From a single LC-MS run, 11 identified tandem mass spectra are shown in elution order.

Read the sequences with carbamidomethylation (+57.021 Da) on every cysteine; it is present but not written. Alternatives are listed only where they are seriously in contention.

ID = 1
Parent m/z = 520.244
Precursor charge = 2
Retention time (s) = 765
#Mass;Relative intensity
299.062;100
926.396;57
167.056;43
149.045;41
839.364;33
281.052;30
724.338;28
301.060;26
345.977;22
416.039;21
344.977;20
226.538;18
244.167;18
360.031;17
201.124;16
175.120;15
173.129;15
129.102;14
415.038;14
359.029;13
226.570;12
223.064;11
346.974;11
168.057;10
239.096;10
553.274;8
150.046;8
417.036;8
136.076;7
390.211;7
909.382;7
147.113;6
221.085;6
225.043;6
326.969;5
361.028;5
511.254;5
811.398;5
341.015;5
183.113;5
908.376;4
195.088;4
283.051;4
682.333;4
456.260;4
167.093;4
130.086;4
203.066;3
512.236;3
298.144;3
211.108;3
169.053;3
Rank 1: ISDGNYSQR
Confidence: near certain, 99%
Other candidates: none
Chemical formula: C42H66N14O17
Explained intensity: 26%
Bond coverage: 6 of 8
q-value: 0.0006
Assigned peaks: 136.076 -> Imm-Y; 173.129 -> a2+; 175.120 -> y1+; 183.113 -> b2-H2O+; 201.124 -> b2+; 298.144 -> b3-H2O+; 390.211 -> y3+; 553.274 -> y4+; 724.338 -> y6+; 839.364 -> y7+; 926.396 -> y8+

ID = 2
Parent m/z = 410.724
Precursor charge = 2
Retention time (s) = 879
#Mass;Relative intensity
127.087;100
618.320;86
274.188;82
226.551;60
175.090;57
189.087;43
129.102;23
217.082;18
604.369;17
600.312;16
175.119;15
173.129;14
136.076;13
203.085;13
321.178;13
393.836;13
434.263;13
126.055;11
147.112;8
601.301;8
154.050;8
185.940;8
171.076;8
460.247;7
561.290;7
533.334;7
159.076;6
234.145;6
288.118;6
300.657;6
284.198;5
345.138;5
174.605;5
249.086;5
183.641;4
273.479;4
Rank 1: SEAVLSSK
Confidence: near certain, 99%
Other candidates: none
Chemical formula: C34H61N9O14
Explained intensity: 21%
Bond coverage: 6 of 7
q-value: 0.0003
Assigned peaks: 129.102 -> y1-H2O+; 147.112 -> y1+; 189.087 -> a2+; 217.082 -> b2+; 234.145 -> y2+; 288.118 -> b3+; 321.178 -> y3+; 434.263 -> y4+; 533.334 -> y5+; 604.369 -> y6+

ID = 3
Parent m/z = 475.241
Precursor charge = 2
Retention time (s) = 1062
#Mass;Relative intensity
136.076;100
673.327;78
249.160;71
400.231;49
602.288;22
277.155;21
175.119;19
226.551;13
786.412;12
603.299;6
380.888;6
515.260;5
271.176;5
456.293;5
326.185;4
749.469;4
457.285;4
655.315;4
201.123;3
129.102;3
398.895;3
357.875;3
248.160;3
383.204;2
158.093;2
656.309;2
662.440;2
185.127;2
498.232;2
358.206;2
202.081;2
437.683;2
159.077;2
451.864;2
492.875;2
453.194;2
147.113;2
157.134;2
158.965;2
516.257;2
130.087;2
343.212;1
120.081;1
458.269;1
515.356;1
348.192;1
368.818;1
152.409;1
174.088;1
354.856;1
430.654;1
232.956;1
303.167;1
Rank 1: YLASDGPAR
Confidence: near certain, 99%
Other candidates: none
Chemical formula: C41H64N12O14
Explained intensity: 81%
Bond coverage: 7 of 8
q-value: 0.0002
Assigned peaks: 136.076 -> Imm-Y; 157.134 -> LA-CO internal; 158.093 -> y1-NH3+; 159.077 -> AS internal; 175.119 -> y1+; 185.127 -> LA internal; 249.160 -> a2+; 277.155 -> b2+; 326.185 -> y3-NH3+; 343.212 -> y3+; 348.192 -> b3+; 383.204 -> y4-NH3+; 400.231 -> y4+; 498.232 -> y5-NH3+; 515.260 -> y5+; 602.288 -> y6+; 655.315 -> y7-H2O+; 673.327 -> y7+; 786.412 -> y8+

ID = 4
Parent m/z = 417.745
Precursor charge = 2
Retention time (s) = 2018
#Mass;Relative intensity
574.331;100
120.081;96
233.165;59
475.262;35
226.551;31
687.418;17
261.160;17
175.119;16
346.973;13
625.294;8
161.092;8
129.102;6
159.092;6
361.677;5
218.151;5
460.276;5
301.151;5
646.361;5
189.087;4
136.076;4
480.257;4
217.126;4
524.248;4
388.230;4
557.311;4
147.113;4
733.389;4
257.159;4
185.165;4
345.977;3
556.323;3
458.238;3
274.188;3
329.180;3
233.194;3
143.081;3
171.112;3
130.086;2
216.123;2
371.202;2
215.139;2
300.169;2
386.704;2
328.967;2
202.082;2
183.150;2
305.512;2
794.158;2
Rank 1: FLVSNVR
Confidence: near certain, 99%
Other candidates: none
Chemical formula: C38H63N11O10
Explained intensity: 69%
Bond coverage: 6 of 6
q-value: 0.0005
Assigned peaks: 120.081 -> Imm-F; 175.119 -> y1+; 202.082 -> SN internal; 233.165 -> a2+; 257.159 -> y2-NH3+; 261.160 -> b2+; 274.188 -> y2+; 301.151 -> VSN internal; 371.202 -> y3-NH3+; 388.230 -> y3+; 458.238 -> y4-NH3+; 475.262 -> y4+; 556.323 -> y5-H2O+; 574.331 -> y5+; 687.418 -> y6+

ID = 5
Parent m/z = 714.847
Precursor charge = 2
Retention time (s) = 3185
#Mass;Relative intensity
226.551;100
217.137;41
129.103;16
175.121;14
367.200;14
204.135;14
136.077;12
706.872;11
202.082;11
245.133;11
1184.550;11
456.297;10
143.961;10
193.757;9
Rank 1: MLTQDSCILYGK
Confidence: very likely, 90%
Other candidates: none
Chemical formula: C61H101N15O20S2
Explained intensity: 42%
Bond coverage: 3 of 11
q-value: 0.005
Assigned peaks: 129.103 -> y1-H2O+; 136.077 -> Imm-Y; 204.135 -> y2+; 217.137 -> a2+; 245.133 -> b2+; 367.200 -> y3+; 1184.550 -> y10+

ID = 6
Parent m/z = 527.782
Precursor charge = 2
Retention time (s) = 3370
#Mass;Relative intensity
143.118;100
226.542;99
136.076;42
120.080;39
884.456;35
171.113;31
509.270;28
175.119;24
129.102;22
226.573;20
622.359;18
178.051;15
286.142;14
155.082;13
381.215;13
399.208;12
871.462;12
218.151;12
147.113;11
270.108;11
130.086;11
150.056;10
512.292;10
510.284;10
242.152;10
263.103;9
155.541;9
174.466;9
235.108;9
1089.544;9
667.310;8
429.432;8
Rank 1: AVDFIGAYAK
Confidence: near certain, 99%
Other candidates: none
Chemical formula: C50H75N11O14
Explained intensity: 59%
Bond coverage: 7 of 9
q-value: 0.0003
Assigned peaks: 120.080 -> Imm-F; 129.102 -> y1-H2O+; 130.086 -> y1-NH3+; 136.076 -> Imm-Y; 143.118 -> a2+; 147.113 -> y1+; 171.113 -> b2+; 218.151 -> y2+; 235.108 -> AY internal; 242.152 -> IGA internal; 263.103 -> DF internal; 286.142 -> b3+; 381.215 -> y3+; 509.270 -> y5+; 622.359 -> y6+; 884.456 -> y8+

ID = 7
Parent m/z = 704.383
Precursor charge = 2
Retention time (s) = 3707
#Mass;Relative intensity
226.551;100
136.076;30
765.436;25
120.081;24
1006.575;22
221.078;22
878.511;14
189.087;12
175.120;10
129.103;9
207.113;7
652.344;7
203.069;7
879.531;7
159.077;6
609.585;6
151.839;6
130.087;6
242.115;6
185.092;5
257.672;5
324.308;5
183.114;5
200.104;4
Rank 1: GATTAQILYNISR
Confidence: very likely, 90%
Other candidates: none
Chemical formula: C61H102N18O20
Explained intensity: 31%
Bond coverage: 5 of 12
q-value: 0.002
Assigned peaks: 136.076 -> Imm-Y; 175.120 -> y1+; 652.344 -> y5+; 765.436 -> y6+; 878.511 -> y7+; 1006.575 -> y8+

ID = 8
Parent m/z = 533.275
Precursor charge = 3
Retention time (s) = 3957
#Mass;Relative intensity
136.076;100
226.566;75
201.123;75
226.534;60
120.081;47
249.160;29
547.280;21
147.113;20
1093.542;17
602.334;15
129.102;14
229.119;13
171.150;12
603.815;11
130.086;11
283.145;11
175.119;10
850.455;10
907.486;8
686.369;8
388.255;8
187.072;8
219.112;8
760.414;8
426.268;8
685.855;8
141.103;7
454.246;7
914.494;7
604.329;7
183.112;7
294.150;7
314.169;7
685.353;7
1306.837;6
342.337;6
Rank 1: DLYIGEFEKDGALK
Confidence: near certain, 99%
Other candidates: none
Chemical formula: C73H112N16O24
Explained intensity: 56%
Bond coverage: 7 of 13
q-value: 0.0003
Assigned peaks: 120.081 -> Imm-F; 129.102 -> y1-H2O+; 130.086 -> y1-NH3+; 136.076 -> Imm-Y; 147.113 -> y1+; 187.072 -> GE internal; 201.123 -> a2+; 229.119 -> b2+; 388.255 -> y4+; 454.246 -> y8++; 547.280 -> y10++; 603.815 -> y11++; 685.353 -> y12++; 685.855 -> y12++ 13C; 760.414 -> y7+; 907.486 -> y8+; 1093.542 -> y10+

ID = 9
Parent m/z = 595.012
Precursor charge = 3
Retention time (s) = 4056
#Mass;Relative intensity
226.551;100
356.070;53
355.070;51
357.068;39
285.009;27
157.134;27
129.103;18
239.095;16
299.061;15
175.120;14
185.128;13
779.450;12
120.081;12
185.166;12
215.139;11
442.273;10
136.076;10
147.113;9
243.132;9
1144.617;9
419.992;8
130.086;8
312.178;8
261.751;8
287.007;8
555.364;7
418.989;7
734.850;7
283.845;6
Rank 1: AIELLVDHIHSIPIGR
Confidence: very likely, 90%
Other candidates: none
Chemical formula: C81H135N23O22
Explained intensity: 17%
Bond coverage: 6 of 15
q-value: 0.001
Assigned peaks: 157.134 -> a2+; 175.120 -> y1+; 185.128 -> b2+; 442.273 -> y4+; 555.364 -> y5+; 779.450 -> y7+; 1144.617 -> y10+

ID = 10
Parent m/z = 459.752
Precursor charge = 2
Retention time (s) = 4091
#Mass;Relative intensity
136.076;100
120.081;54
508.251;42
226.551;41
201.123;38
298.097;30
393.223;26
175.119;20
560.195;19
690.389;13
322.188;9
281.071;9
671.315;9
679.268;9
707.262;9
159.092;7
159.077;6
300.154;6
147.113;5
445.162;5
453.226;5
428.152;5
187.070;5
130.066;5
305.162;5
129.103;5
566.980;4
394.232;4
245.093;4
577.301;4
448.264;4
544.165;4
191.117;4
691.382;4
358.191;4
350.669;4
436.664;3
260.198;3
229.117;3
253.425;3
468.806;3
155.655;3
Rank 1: DILEGMIK
Confidence: very likely, 90%
Other candidates: none
Chemical formula: C40H71N9O13S
Explained intensity: 14%
Bond coverage: 5 of 7
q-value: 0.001
Assigned peaks: 129.103 -> y1-H2O+; 147.113 -> y1+; 201.123 -> a2+; 229.117 -> b2+; 260.198 -> y2+; 448.264 -> y4+; 577.301 -> y5+; 690.389 -> y6+
Probable co-eluting peptide: CHFDFYDAFR (3+), giving 175.119 -> y1+; 298.097 -> b2+; 322.188 -> y2+; 393.223 -> y3+; 508.251 -> y4+; 560.195 -> b4+; 671.315 -> y5+; 707.262 -> b5+

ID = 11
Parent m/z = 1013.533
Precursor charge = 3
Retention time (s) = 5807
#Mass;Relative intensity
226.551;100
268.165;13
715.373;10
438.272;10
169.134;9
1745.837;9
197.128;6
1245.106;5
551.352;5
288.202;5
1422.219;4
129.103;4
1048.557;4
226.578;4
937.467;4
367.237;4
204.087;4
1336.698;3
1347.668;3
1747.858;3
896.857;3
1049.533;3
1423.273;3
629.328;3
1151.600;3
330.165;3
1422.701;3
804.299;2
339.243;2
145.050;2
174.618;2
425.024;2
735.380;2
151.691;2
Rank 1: PVAVALWSLEVKPGEDGIESFVPQSDLR
Confidence: very likely, 90%
Other candidates: none
Chemical formula: C138H216N34O43
Explained intensity: 37%
Bond coverage: 12 of 27
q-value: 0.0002
Assigned peaks: 169.134 -> a2+; 197.128 -> b2+; 268.165 -> b3+; 288.202 -> y2+; 330.165 -> SLE internal; 367.237 -> b4+; 438.272 -> b5+; 551.352 -> b6+; 715.373 -> y6+; 937.467 -> y17++; 1048.557 -> y9+; 1151.600 -> y21++; 1336.698 -> y24++; 1347.668 -> y12+; 1745.837 -> y16+

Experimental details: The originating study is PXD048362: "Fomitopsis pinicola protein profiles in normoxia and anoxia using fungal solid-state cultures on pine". Species sampled: Fomitopsis pinicola. Shotgun proteomics compared the brown-rot fungus Fomitopsis pinicola grown in solid-state culture on pine wood under normoxia (air) and anoxia (nitrogen). The aim was to characterise the molecular changes, including wood-degrading enzymes, induced by each atmosphere. The proteins were cleaved with trypsin. What were the spectra measured on? Orbitrap Exploris 480.